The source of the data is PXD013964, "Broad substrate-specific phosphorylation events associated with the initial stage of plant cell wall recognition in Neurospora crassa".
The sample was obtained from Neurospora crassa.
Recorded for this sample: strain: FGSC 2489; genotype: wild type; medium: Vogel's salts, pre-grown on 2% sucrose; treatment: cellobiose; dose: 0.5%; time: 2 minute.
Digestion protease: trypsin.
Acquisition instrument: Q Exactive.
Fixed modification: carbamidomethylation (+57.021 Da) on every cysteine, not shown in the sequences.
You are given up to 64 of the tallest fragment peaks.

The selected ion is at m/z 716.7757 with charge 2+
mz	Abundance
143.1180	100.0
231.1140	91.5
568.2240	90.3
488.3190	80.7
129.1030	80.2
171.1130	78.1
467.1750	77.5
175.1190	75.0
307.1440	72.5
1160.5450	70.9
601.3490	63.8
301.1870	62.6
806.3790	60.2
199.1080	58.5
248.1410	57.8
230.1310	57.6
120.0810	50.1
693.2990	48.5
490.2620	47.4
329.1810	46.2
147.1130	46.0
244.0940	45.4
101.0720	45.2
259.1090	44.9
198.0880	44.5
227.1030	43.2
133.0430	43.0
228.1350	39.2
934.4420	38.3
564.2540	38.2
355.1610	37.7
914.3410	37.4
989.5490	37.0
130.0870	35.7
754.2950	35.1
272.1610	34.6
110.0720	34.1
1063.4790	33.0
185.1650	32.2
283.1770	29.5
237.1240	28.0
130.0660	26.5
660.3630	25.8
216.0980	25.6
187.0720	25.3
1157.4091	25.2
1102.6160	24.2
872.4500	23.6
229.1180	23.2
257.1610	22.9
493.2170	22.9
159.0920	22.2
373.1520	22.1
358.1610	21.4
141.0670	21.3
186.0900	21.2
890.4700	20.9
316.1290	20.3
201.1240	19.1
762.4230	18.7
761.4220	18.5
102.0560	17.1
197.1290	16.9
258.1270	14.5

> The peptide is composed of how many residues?
Number of residues: 11.

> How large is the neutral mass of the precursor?
(m/z − 1.00728) × 2 = 1431.537 Da.

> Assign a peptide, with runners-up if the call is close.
{"QFGGECWTCCK": "99%"}

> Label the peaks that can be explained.
101.0720 = a1; 102.0560 = E immonium; 120.0810 = F immonium; 129.1030 = y1-H2O; 130.0870 = y1-NH3; 133.0430 = C(cam) immonium; 147.1130 = y1; 159.0920 = W immonium; 244.0940 = int(GGE); 248.1410 = a2; 258.1270 = b2-H2O; 259.1090 = b2-NH3; 307.1440 = y2; 316.1290 = b3-NH3; 373.1520 = b4-NH3; 467.1750 = y3; 568.2240 = y4; 754.2950 = y5; 914.3410 = y6; 1157.4091 = y9

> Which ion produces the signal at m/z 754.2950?
m/z 754.2950 represents y5, namely the last 5 residues (WTCCK), charge 1+.

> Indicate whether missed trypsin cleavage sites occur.
Zero.

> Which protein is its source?
Uncharacterized protein (NCU07449, Q7SF06), residues 99 to 109.

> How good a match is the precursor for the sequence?
Expected m/z 716.7758; deviation -0.1 ppm.